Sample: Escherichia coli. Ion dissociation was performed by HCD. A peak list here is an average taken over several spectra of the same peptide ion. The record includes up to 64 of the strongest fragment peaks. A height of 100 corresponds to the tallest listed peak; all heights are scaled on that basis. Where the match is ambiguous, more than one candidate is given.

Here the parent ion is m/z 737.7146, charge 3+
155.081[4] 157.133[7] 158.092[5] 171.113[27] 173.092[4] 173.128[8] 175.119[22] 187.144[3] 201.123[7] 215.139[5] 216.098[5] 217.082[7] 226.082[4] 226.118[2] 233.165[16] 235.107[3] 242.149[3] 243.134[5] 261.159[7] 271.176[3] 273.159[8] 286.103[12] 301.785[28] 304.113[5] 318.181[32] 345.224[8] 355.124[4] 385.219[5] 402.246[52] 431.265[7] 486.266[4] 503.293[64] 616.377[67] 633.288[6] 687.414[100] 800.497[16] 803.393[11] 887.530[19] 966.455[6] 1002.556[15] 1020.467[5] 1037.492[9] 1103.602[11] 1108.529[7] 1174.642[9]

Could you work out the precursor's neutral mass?
2210.122 Da, which is the difference m/z − 1.00728 multiplied by 3.

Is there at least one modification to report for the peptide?
No, nothing to report.

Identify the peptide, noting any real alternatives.
1) AVFIENEYAATDSLALTGGLR [very strong, 99%]

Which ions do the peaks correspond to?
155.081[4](internal AT-H2O) 157.133[7](unknown) 158.092[5](y1-NH3) 171.113[27](b2) 173.092[4](internal AT) 173.128[8](internal SL-CO) 175.119[22](y1) 187.144[3](internal LT-CO) 201.123[7](internal SL) 215.139[5](internal LT) 216.098[5](internal TGG) 217.082[7](internal TD) 226.082[4](unknown) 226.118[2](unknown) 233.165[16](internal FI-CO) 235.107[3](internal YA) 242.149[3](unknown) 243.134[5](internal IE) 261.159[7](internal FI) 271.176[3](y2-NH3) 273.159[8](unknown) 286.103[12](internal TDS-H2O) 301.785[28](unknown) 304.113[5](internal TDS) 318.181[32](b3) 345.224[8](y3) 355.124[4](unknown) 385.219[5](y4-NH3) 402.246[52](y4) 431.265[7](b4) 486.266[4](y5-NH3) 503.293[64](y5) 616.377[67](y6) 633.288[6](unknown) 687.414[100](y7) 800.497[16](y8) 803.393[11](b7) 887.530[19](y9) 966.455[6](b8) 1002.556[15](y10) 1020.467[5](b9-NH3) 1037.492[9](b9) 1103.602[11](y11) 1108.529[7](b10) 1174.642[9](y12)

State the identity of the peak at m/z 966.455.
The ion b8 gives the peak at m/z 966.455; it corresponds to the first 8 residues (AVFIENEY), charge 1+.

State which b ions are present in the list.
b2, b3, b4, b7, b8, b9 and b10.